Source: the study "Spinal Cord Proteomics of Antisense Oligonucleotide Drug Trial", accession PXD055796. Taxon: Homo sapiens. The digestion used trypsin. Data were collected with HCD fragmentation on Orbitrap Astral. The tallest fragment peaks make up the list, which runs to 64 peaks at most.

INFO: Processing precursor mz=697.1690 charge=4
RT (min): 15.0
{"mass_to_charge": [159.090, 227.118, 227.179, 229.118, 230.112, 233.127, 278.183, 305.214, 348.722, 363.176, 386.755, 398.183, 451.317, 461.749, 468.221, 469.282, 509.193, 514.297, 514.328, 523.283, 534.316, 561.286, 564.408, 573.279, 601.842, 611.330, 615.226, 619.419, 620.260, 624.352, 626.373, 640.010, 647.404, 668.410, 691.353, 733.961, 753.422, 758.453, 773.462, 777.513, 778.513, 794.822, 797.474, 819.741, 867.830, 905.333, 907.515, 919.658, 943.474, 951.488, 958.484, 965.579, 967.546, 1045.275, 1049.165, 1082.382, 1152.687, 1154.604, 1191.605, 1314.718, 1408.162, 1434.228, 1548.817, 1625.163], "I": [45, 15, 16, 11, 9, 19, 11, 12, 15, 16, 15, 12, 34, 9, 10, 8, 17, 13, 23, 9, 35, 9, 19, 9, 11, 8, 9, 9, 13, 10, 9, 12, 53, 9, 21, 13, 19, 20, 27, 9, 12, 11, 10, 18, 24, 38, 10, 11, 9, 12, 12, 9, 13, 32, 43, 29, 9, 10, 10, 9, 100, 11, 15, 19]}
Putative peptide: [TMTpro]-SAAIPYWLLLTPQHLNVIK[TMTpro] (fairly confident)
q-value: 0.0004
Species: Homo sapiens
Observed mass: 2784.647 Da
Stretches of unproven order: S1-A3, P5-Y6, W7-L9, L10-Q13, H14-L15, N16-V17
Fragment matches:
- 159.090: imm. W
- 305.214: whole tag
- 363.176: internal PQH
- 451.317: y1
- 514.328: y6^2
- 534.316: b3
- 564.408: y2
- 647.404: b4
- 668.410: y9-18^2
- 733.961: y10^2
- 777.513: y4
- 907.515: b6